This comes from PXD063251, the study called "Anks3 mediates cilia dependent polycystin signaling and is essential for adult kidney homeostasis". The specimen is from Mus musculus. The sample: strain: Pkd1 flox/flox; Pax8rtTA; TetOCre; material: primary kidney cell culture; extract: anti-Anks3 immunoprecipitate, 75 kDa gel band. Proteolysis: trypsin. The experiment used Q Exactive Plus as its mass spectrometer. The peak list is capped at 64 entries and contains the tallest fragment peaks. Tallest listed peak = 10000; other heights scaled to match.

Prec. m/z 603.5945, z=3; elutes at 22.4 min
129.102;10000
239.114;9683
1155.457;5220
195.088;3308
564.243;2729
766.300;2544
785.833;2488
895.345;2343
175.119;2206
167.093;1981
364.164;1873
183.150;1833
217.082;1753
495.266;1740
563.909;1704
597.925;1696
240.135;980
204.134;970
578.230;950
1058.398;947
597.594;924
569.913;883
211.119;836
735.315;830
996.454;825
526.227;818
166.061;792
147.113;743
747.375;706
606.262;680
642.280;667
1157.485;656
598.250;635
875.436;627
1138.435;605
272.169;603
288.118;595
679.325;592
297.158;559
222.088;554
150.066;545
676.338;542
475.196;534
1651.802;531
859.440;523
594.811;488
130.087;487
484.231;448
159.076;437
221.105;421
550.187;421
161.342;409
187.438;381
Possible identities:
  THTGEKPYEC[Carbamidomethyl]NQC[Carbamidomethyl]GK, 0.99
Mods: carbamidomethylation on C10 and carbamidomethylation on C13
Formula: C73H113N23O27S2
Calculated mass: 1807.7618 Da
Neutral mass: 1807.762 Da
Residues the ladder does not order: G4-E5, N11-Q12
Peak identities: y1 147.113 | y2 204.134 | y3 364.164 | y5 606.262 | y6 766.300 | y7 895.345 | y8 1058.398 | y9 1155.457 | y9++ 578.230 | y10++ 642.280 | y12++ 735.315 | y13++ 785.833 | y14+++ 569.913 | b2 239.114 | b5 526.227 | y1-H2O 129.102 | y1-NH3 130.087 | y4-NH3 475.196 | y9-NH3 1138.435 | b2-H2O 221.105 | a2 211.119 | precursor-H2O+++ 597.594 | precursor-NH3+++ 597.925 | int(TG) 159.076 | int(TGE) 288.118